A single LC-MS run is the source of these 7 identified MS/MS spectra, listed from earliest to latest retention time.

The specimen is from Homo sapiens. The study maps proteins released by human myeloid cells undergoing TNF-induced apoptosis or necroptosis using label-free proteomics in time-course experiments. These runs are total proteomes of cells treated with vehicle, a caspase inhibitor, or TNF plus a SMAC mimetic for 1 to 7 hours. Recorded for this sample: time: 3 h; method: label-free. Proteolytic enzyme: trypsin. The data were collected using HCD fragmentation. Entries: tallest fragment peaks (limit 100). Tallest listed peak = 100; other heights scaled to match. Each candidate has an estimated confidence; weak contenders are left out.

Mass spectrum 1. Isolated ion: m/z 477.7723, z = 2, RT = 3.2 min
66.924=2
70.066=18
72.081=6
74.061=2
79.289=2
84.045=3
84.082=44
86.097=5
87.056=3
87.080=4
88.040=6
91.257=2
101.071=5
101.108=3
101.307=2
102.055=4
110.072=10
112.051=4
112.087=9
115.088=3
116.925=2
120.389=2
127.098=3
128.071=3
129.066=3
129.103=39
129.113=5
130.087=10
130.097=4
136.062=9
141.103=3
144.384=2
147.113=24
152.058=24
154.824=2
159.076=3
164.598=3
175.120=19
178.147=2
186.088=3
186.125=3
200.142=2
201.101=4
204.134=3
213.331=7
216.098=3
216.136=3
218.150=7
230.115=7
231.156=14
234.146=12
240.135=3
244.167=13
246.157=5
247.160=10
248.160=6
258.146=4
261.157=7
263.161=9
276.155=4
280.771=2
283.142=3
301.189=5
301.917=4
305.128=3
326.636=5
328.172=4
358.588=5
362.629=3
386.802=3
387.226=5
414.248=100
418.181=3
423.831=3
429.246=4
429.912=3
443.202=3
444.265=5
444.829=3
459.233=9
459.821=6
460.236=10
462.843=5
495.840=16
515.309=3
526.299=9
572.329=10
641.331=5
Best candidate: KGKDPNAPK (confidence 0.90)
Mods: none
Matched intensity: 27%
Neutral mass: 953.530 Da
Order not fixed by the main ion series: K1-G2, N6-A7
Peak labels:
m/z 84.082: imm K-NH3
m/z 129.103: y1-H2O
m/z 147.113: y1
m/z 70.066: imm P
m/z 244.167: y2
m/z 130.087: y1-NH3
m/z 526.299: b5
m/z 88.040: imm D
m/z 641.331: y6
m/z 429.246: b4
m/z 87.056: imm N
m/z 101.108: a1
m/z 186.125: b2

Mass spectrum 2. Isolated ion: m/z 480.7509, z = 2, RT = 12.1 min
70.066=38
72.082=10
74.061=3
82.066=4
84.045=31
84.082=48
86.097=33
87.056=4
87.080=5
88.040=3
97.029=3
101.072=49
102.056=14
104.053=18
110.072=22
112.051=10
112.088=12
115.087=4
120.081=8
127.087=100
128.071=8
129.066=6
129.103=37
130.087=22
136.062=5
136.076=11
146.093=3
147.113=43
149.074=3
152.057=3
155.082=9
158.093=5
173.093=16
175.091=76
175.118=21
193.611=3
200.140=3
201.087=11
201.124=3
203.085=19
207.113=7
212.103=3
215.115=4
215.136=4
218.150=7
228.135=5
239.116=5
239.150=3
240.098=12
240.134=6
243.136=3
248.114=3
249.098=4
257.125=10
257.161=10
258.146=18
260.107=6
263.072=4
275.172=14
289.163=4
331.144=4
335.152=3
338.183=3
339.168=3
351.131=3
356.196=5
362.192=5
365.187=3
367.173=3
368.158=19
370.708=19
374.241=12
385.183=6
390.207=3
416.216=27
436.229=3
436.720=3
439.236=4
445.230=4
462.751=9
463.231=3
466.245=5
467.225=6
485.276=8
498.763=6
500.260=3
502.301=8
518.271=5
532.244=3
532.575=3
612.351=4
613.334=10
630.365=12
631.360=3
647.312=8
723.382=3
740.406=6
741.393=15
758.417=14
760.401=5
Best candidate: AMQQQVQK (confidence 0.99)
Mods: none
Matched intensity: 44%
Neutral mass: 959.487 Da
Order not fixed by the main ion series: none
Peak labels:
m/z 175.091: a2
m/z 101.072: imm Q
m/z 84.082: imm K-NH3
m/z 147.113: y1
m/z 129.103: y1-H2O
m/z 84.045: imm Q-NH3
m/z 130.087: y1-NH3
m/z 203.085: b2
m/z 258.146: y2-NH3
m/z 104.053: imm M
m/z 741.393: y6-NH3
m/z 275.172: y2
m/z 758.417: y6
m/z 374.241: y3
m/z 630.365: y5
m/z 72.082: imm V
m/z 257.161: y2-H2O
m/z 613.334: y5-NH3
m/z 485.276: y4-NH3
m/z 502.301: y4
m/z 385.183: int QQQ
m/z 356.196: int QQV
m/z 331.144: b3
m/z 445.230: y7 2+
m/z 436.720: y7-NH3 2+

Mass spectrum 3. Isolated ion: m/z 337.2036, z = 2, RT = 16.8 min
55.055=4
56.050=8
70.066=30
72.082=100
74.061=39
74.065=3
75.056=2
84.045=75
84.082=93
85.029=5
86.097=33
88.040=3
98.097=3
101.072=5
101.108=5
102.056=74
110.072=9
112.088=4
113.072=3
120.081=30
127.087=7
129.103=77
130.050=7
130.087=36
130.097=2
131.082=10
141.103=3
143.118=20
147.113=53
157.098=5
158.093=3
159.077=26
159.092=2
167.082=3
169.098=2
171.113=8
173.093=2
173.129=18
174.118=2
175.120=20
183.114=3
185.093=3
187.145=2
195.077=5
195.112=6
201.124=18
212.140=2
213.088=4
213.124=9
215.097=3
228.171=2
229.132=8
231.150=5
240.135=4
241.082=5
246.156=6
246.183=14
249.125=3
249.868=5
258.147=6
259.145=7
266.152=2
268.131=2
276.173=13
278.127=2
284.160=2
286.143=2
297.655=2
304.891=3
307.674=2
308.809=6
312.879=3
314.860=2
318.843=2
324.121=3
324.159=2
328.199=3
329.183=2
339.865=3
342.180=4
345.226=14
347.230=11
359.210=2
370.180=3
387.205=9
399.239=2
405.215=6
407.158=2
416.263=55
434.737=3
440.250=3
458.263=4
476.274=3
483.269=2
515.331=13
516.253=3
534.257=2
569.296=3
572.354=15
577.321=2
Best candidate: TGVAVAR (confidence 0.98)
Mods: none
Matched intensity: 28%
Neutral mass: 672.393 Da
Order not fixed by the main ion series: none
Peak labels:
m/z 72.082: imm V
m/z 416.263: y4
m/z 74.061: a1
m/z 159.077: b2
m/z 175.120: y1
m/z 572.354: y6
m/z 345.226: y3
m/z 515.331: y5
m/z 131.082: a2
m/z 229.132: y2-NH3
m/z 258.147: b3
m/z 246.156: y2
m/z 240.135: b3-H2O
m/z 112.088: imm R-NH3
m/z 328.199: parent-H2O 2+
m/z 158.093: y1-NH3
m/z 399.239: y4-NH3
m/z 329.183: b4
Probable co-eluting peptide: KFEEETVK (3+), giving y1 147.113, y2 246.183, b2 276.173, y3 347.230, b3 405.215, y4 476.274, b4 534.257

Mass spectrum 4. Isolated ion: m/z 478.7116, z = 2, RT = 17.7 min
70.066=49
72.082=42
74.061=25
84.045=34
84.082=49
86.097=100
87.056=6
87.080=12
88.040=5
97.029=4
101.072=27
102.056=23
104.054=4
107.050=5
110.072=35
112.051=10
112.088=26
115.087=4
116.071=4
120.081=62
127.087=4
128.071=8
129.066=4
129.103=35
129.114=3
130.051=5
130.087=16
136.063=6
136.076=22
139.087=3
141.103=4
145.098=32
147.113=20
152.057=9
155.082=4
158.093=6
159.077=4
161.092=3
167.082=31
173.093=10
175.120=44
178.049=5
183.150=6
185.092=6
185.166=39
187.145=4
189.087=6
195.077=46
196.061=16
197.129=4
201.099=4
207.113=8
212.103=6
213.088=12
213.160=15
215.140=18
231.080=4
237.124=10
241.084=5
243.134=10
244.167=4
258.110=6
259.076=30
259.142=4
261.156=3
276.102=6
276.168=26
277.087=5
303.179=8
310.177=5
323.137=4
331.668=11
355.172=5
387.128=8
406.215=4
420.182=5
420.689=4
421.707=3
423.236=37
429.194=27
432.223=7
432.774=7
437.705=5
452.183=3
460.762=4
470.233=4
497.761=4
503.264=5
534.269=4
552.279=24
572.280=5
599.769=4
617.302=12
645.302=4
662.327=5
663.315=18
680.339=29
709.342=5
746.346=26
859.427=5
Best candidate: EM(ox)QEFTR (confidence 0.99)
Mods: oxidation on M2
Matched intensity: 33%
Neutral mass: 955.409 Da
Order not fixed by the main ion series: E1-M2
Peak labels:
m/z 120.081: imm F
m/z 175.120: y1
m/z 423.236: y3
m/z 84.045: imm E-H2O
m/z 259.076: b2-H2O
m/z 680.339: y5
m/z 101.072: imm Q
m/z 112.088: imm R-NH3
m/z 276.168: y2
m/z 74.061: imm T
m/z 552.279: y4
m/z 102.056: a1
m/z 663.315: y5-NH3
m/z 213.088: b2-CH4SO
m/z 331.668: y5-H2O 2+
m/z 158.093: y1-NH3
m/z 662.327: y5-H2O
m/z 277.087: b2
m/z 534.269: y4-H2O
m/z 104.054: imm M
m/z 259.142: y2-NH3
m/z 406.215: y3-NH3
m/z 129.114: imm R

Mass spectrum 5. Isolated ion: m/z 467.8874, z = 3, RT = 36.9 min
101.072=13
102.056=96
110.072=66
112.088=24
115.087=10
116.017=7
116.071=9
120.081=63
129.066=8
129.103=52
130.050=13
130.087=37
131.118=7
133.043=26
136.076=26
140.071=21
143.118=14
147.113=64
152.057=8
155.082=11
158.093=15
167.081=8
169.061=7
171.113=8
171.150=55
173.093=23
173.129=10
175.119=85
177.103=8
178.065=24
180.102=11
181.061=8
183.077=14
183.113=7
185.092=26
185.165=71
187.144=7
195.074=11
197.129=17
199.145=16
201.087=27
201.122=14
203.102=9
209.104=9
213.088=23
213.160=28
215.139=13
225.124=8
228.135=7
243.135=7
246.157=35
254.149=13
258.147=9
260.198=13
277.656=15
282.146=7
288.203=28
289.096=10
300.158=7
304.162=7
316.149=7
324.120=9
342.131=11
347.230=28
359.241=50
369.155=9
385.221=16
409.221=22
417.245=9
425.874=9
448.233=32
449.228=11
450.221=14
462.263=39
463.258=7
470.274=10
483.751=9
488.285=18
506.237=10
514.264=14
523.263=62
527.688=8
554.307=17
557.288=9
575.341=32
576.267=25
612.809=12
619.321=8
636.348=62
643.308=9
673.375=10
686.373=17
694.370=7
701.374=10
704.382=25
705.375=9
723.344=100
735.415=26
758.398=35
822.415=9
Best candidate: C(cam)QFAHGFHELR (confidence 0.99)
Mods: carbamidomethylation on C1
Matched intensity: 27%
Neutral mass: 1400.640 Da
Order not fixed by the main ion series: C1-Q2
Peak labels:
m/z 102.056: imm E
m/z 175.119: y1
m/z 110.072: imm H
m/z 120.081: imm F
m/z 758.398: y6
m/z 448.233: y7 2+
m/z 288.203: y2
m/z 133.043: a1
m/z 112.088: imm R-NH3
m/z 554.307: y4
m/z 277.656: y4 2+
m/z 158.093: y1-NH3
m/z 101.072: imm Q
m/z 612.809: y10-NH3 2+
m/z 701.374: y5
m/z 289.096: b2
m/z 483.751: y8 2+
m/z 417.245: y3
m/z 557.288: y9 2+

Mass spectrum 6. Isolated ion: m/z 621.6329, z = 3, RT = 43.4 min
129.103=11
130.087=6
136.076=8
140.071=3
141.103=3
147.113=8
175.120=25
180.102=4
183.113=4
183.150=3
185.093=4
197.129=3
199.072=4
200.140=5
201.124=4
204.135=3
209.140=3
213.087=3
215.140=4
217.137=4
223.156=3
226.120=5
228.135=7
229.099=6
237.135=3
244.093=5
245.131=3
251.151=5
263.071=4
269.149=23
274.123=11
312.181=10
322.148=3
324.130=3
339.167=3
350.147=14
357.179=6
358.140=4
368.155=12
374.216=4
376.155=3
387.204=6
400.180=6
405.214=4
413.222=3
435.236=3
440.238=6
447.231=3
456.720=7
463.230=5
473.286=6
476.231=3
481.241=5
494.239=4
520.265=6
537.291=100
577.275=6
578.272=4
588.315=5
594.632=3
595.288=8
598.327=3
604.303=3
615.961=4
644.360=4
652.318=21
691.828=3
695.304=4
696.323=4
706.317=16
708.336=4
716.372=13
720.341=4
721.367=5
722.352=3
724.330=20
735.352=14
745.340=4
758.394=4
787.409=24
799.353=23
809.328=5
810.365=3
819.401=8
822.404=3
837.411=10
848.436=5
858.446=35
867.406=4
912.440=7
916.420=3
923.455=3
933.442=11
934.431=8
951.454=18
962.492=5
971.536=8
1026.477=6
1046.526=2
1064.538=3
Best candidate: ETHLNELNIM(ox)DPQHR (confidence 0.99)
Mods: oxidation on M10
Matched intensity: 61%
Neutral mass: 1861.877 Da
Order not fixed by the main ion series: E1-H3
Peak labels:
m/z 537.291: y4
m/z 175.120: y1
m/z 269.149: y4 2+
m/z 799.353: y6
m/z 652.318: y5
m/z 724.330: b6
m/z 951.454: b8
m/z 706.317: b6-H2O
m/z 735.352: y6-CH4SO
m/z 350.147: b3-H2O
m/z 368.155: b3
m/z 933.442: b8-H2O
m/z 837.411: b7
m/z 312.181: y2
m/z 934.431: b8-NH3
m/z 595.288: b5
m/z 819.401: b7-H2O
m/z 456.720: y7 2+
m/z 228.135: int LN
m/z 912.440: y7
m/z 577.275: b5-H2O
m/z 520.265: y4-NH3
m/z 1026.477: y8
m/z 357.179: int LNE
m/z 400.180: y6 2+
m/z 440.238: y3
m/z 463.230: b4-H2O
m/z 481.241: b4
m/z 251.151: int HL
m/z 200.140: int LN-CO
m/z 244.093: int NE
m/z 226.120: int PQ
m/z 848.436: y7-CH4SO
m/z 263.071: int M(ox)D
m/z 494.239: int HLNE
m/z 615.961: parent-NH3 3+
m/z 1064.538: b9
m/z 223.156: int HL-CO
m/z 376.155: int IM(ox)D
m/z 476.231: b8 2+
m/z 923.455: a8
m/z 691.828: y11 2+
m/z 339.167: int LNE-H2O
m/z 213.087: b2-H2O
m/z 1046.526: b9-H2O

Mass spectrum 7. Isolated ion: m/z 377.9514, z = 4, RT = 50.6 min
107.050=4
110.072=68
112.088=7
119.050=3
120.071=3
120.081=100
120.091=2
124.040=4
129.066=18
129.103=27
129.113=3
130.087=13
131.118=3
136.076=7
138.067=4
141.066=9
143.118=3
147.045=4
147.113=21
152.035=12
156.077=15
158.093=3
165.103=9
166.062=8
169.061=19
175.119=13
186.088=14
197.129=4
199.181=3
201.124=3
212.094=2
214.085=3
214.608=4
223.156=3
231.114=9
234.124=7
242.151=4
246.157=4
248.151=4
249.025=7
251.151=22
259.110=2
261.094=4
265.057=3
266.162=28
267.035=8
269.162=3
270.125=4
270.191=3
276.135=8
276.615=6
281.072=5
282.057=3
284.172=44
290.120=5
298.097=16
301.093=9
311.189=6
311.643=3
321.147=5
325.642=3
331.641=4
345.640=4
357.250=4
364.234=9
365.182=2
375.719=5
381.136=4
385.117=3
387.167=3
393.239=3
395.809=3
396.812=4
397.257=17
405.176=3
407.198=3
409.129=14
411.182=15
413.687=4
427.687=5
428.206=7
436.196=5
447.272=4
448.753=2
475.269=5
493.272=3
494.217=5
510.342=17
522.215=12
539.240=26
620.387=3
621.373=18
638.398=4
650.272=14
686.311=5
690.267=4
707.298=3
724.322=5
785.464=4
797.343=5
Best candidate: GQC(cam)HLQFQLIHK (confidence 0.99)
Mods: carbamidomethylation on C3
Matched intensity: 59%
Neutral mass: 1507.776 Da
Order not fixed by the main ion series: G1-Q2, C3-Q6
Peak labels:
m/z 120.081: imm F
m/z 110.072: imm H
m/z 284.172: y2
m/z 266.162: y2-H2O
m/z 129.103: y1-H2O
m/z 539.240: int QC(cam)HL
m/z 251.151: int HL
m/z 147.113: y1
m/z 169.061: b2-NH3
m/z 621.373: y5-NH3
m/z 510.342: y4
m/z 397.257: y3
m/z 298.097: int C(cam)H
m/z 411.182: int C(cam)HL
m/z 186.088: b2
m/z 130.087: y1-NH3
m/z 364.234: int LIH
m/z 276.135: int QF
m/z 311.189: y5-NH3 2+
m/z 436.196: b7 2+
m/z 724.322: b6
m/z 427.687: b7-NH3 2+
m/z 290.120: b5-NH3 2+
m/z 785.464: y6
m/z 242.151: int LQ
m/z 638.398: y5
m/z 158.093: a2
m/z 223.156: int HL-CO
m/z 393.239: y6 2+
m/z 707.298: b6-NH3
m/z 448.753: y7-NH3 2+